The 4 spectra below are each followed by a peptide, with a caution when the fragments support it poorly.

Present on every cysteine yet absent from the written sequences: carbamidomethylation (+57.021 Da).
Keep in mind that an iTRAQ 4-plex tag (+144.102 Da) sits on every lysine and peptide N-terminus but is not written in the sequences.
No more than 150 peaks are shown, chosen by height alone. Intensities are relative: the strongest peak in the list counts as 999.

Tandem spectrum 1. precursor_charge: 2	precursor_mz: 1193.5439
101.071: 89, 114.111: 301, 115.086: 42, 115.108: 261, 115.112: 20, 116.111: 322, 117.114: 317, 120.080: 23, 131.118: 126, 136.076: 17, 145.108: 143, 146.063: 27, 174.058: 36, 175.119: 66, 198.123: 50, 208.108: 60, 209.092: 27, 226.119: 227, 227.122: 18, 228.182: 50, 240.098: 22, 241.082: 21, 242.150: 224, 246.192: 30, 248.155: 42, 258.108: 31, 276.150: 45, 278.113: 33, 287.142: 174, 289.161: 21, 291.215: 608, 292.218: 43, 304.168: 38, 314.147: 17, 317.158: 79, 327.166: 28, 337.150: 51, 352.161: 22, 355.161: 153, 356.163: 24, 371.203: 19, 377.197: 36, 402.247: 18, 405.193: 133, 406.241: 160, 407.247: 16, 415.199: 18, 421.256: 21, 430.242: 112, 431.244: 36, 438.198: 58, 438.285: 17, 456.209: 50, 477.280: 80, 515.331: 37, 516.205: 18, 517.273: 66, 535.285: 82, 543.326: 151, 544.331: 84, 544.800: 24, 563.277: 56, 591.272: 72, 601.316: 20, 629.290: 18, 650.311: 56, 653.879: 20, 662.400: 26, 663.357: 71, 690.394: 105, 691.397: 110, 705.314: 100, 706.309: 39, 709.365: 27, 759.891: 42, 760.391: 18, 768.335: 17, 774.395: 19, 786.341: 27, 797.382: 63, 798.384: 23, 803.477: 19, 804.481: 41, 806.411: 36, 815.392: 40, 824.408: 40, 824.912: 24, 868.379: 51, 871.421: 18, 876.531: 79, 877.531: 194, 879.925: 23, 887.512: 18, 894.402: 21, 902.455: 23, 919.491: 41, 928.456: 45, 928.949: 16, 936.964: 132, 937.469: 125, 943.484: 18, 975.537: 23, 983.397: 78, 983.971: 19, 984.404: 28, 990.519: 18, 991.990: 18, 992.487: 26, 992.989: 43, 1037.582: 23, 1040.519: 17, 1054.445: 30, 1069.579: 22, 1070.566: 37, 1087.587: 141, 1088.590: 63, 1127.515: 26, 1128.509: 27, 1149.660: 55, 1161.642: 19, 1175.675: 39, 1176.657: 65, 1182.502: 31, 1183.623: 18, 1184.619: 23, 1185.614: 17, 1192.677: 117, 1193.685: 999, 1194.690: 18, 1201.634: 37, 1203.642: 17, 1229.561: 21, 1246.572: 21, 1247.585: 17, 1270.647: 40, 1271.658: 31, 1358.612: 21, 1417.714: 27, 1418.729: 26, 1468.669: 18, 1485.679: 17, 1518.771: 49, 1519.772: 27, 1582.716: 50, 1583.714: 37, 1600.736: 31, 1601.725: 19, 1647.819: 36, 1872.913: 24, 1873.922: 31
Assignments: nothing assigned
Peptide call: unassigned
Observed mass: 2385.073 Da

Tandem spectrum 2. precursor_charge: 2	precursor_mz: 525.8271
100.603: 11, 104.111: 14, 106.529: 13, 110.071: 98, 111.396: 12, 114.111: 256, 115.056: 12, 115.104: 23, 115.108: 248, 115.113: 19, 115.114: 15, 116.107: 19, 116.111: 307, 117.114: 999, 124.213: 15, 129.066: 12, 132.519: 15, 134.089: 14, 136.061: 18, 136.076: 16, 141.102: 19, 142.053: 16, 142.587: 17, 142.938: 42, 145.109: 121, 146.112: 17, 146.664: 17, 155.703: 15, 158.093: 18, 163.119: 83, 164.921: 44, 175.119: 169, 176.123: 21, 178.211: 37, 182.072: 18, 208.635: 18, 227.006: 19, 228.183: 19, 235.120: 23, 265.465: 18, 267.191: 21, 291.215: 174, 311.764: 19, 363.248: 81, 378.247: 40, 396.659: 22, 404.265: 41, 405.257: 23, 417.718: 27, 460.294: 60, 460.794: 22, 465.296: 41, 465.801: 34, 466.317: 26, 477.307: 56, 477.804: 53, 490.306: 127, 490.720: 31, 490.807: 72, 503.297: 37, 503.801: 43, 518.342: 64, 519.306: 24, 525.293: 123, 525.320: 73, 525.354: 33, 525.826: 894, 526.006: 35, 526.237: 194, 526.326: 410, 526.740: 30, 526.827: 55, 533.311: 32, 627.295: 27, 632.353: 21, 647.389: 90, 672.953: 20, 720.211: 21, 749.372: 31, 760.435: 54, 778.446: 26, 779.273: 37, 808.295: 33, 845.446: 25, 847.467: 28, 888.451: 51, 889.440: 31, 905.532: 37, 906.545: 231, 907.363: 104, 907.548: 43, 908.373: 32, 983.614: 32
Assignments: nothing assigned
Peptide call: no peptide assigned
Observed mass: 1049.640 Da

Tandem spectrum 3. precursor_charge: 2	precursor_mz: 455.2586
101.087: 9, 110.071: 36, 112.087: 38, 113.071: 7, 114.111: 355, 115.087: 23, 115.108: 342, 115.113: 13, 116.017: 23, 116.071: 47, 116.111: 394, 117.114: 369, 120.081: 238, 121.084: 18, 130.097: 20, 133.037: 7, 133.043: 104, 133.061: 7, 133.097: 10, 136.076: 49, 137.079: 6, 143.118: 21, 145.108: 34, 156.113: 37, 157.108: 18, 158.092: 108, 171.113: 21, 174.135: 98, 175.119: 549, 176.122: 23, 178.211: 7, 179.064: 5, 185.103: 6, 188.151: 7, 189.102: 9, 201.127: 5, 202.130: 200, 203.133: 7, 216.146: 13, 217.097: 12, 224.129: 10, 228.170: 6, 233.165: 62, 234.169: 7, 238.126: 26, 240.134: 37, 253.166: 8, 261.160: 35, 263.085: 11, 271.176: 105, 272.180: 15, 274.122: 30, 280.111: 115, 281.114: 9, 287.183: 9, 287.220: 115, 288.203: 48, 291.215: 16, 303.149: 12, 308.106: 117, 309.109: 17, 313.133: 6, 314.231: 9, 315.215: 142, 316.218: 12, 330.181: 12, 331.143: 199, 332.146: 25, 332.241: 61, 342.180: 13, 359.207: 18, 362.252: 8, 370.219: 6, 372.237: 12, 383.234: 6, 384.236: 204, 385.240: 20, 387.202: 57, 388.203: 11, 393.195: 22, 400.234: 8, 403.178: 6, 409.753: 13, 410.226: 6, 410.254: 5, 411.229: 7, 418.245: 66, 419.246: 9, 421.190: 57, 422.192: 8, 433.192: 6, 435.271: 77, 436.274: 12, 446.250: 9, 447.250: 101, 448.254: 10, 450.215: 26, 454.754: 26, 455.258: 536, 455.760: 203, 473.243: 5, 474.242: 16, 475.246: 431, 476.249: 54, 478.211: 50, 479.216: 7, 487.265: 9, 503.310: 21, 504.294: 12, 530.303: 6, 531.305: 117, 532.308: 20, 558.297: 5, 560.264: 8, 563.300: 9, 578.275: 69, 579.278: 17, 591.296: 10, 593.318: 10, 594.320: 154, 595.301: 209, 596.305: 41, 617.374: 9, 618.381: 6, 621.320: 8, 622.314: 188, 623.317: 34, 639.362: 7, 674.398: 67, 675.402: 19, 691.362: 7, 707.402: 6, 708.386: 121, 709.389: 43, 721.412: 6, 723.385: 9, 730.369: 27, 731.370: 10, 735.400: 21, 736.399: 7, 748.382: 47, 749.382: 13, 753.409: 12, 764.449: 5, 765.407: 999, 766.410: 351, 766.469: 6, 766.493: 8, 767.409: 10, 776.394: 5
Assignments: nothing assigned
Peptide call: not identified
Observed mass: 908.503 Da

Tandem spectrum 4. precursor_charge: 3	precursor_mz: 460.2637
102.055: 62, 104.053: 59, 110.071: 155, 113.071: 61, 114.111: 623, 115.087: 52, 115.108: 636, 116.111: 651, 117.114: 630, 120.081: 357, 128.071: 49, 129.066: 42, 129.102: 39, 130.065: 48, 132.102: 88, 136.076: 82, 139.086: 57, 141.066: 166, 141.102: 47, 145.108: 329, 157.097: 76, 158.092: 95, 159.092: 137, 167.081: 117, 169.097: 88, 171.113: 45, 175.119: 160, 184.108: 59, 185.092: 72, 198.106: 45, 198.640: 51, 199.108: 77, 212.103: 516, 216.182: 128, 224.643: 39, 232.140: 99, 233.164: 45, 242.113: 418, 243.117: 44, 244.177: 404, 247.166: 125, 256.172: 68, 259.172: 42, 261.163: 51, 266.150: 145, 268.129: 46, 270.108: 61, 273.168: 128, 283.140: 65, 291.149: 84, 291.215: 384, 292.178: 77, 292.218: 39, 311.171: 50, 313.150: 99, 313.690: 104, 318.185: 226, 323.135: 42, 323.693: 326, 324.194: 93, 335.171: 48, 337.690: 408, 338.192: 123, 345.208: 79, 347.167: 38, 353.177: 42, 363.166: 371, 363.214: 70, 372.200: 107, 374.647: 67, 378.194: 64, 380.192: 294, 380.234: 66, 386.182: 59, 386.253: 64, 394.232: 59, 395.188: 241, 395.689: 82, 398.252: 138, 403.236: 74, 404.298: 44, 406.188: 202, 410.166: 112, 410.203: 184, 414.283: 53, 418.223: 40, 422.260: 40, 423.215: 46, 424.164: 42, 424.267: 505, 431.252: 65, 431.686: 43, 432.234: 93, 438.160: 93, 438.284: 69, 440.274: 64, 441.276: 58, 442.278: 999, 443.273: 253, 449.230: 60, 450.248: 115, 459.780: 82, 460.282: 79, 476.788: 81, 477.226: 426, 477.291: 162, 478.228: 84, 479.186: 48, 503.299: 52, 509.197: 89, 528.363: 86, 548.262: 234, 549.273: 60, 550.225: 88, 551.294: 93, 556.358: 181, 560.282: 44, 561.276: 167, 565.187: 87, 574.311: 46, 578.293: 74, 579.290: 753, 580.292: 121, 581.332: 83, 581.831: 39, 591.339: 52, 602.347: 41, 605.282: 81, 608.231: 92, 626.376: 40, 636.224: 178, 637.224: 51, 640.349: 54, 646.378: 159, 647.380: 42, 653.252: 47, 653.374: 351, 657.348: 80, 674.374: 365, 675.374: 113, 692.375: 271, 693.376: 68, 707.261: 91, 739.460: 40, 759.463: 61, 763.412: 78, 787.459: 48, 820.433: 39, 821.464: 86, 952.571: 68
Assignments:
imm M: 104.053
reporter: 114.111
reporter: 115.108
reporter: 116.111
reporter: 117.114
cleaved tag: 145.108
imm W: 159.092
b1: 273.168
y1: 291.215
y1 isotope: 292.218
y4-H2O²⁺: 337.690
y4-H2O²⁺ isotope: 338.192
b2: 386.253
b3: 443.273
y2: 477.291
a4: 528.363
b4: 556.358
y3-NH3: 574.311
y3: 591.339
y4-H2O: 674.374
y4-H2O isotope: 675.374
Peptide call: QLGIMTNWK
Match probability: 95%
Bonds covered: 7 of 8
Observed mass: 1377.769 Da
Residues whose order the peaks leave open: M5-T6

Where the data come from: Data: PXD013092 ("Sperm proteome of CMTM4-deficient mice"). The origin of the sample is Mus musculus. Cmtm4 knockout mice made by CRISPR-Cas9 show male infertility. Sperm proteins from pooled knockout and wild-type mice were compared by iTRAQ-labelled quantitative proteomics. Experimental condition: material: sperm; itraq mix: Cmtm4 knockout and wild type. The proteins had been digested by trypsin. These spectra were measured on Q Exactive.